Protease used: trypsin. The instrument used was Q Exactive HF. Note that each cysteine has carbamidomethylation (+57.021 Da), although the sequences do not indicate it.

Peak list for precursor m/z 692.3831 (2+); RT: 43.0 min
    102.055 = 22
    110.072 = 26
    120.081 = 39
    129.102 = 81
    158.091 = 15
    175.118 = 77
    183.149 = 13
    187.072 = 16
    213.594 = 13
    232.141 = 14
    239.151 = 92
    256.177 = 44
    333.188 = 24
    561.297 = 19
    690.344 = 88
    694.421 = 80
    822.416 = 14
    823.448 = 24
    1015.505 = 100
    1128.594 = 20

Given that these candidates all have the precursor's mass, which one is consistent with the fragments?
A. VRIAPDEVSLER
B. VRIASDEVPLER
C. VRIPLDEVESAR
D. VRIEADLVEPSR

Option C: VRIPLDEVESAR.

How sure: 0.99
Fragment assignments: immonium E (102.06); y1-NH3 (158.09); y1 (175.12); b2-NH3 (239.15); b2 (256.18); y3 (333.19); y5 (561.30); y6 (690.34); b6 (694.42); y9 (1015.51); y10 (1128.59)